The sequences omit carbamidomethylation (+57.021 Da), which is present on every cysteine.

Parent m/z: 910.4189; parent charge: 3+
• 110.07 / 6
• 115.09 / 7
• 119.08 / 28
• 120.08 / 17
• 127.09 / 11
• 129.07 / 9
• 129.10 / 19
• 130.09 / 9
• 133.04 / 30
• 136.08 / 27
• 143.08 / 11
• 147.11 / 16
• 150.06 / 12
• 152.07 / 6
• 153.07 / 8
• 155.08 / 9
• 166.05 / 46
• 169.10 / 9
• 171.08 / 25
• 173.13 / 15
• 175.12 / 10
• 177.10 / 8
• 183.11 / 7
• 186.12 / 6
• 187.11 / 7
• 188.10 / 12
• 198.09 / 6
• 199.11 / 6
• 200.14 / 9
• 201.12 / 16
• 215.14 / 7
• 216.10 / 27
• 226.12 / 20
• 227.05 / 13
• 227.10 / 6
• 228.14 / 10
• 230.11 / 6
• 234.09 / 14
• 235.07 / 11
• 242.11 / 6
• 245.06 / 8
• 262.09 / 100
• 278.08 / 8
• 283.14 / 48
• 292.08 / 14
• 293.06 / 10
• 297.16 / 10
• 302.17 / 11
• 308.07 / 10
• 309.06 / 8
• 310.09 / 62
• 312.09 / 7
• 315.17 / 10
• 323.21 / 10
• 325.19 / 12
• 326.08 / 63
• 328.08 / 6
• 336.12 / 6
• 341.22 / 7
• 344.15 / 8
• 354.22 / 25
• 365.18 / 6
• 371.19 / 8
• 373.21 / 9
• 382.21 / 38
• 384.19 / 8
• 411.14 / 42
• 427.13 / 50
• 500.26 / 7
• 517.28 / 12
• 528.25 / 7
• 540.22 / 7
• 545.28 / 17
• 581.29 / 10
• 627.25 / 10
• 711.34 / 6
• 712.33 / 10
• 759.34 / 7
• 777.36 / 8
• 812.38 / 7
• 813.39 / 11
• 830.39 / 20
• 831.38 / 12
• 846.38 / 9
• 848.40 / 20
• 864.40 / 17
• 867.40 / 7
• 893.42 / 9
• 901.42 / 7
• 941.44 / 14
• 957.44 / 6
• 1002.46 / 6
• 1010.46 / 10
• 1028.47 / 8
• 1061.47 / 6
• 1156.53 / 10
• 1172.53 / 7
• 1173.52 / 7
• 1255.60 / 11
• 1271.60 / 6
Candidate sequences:
  GPQVYTMAPPKEEMTQSQVSITCM[+15.9949], probability 0.95
Molecular formula: C114H185N29O40S4
Monoisotopic mass: 2728.2216 Da
Precursor mass error: +4.8 ppm
Intensity explained: 46%
Bonds covered: 12 of 23
Neutral mass: 2728.235 Da
Specificity: one end was not made by the enzyme
Order taken from the database: G1-P2, T6-M7, P9-Q18
Explained peaks:
127.09 → a2
133.04 → C(cam) immonium
136.08 → Y immonium
155.08 → b2
166.05 → y1
262.09 → y2-64
283.14 → b3
297.16 → internal SQV-18
302.17 → internal SIT
308.07 → y2-18
315.17 → internal SQV
323.21 → internal PPK
325.19 → internal PQV
326.08 → y2
354.22 → a4
365.18 → b4-17
382.21 → b4
427.13 → y3
517.28 → a5
528.25 → b5-17
540.22 → y4
545.28 → b5
581.29 → internal PPKEE
627.25 → y5
712.33 → internal PPKEEM
759.34 → b7-18
777.36 → b7
830.39 → b8-18
831.38 → b8-17
848.40 → b8
1002.46 → b18^2+

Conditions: Derived from Homo sapiens. Protease used: trypsin. For these measurements the instrument was LTQ Orbitrap Elite and fragmentation was done by HCD.